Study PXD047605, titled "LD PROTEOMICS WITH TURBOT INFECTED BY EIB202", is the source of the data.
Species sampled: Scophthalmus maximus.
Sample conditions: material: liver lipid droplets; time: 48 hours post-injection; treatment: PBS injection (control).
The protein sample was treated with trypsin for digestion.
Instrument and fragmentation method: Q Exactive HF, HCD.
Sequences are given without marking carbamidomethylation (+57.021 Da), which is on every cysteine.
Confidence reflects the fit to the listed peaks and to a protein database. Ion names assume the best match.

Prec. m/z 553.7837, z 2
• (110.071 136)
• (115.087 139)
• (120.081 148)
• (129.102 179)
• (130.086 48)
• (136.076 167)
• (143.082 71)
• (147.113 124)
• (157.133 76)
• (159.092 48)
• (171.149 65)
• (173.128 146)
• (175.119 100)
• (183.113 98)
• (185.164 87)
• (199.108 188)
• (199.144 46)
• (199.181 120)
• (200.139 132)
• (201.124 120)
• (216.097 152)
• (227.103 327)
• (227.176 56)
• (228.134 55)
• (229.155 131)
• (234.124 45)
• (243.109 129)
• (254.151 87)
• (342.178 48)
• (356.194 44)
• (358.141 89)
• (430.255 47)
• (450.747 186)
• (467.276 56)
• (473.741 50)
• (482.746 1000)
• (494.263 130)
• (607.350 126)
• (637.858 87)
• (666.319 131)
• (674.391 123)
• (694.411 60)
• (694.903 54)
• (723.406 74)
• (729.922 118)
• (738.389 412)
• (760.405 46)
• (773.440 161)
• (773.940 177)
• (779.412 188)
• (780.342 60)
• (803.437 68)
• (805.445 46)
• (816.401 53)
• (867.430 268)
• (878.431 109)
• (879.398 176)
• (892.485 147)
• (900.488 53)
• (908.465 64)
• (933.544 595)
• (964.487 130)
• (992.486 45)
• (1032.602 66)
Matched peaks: y1 +K at 147.113, y4 +SM(ox)L at 494.263, y5 +I at 607.350, y6 +M at 738.389, y7 +E at 867.430, y8 +P at 964.487, y8++ at 482.746, b2 +AA at 143.082, y1-H2O at 129.102, y1-NH3 at 130.086, y6-CH4SO at 674.391, y7-CH4SO at 803.437, y8-CH4SO at 900.488, y8-CH4SO++ at 450.747, y8-H2O++ at 473.741, a2 at 115.087, int. PEM at 358.141
Proposed peptide: AAPEMISM(ox)LK (confidence 99%)
PTMs: oxidation on M8 | Molecular formula: C47H83N11O15S2 | Explained intensity: 38% | Backbone bonds with an ion: 6 of 9 | Measured neutral mass: 1105.553 Da | Order not shown by the fragments: S7-L9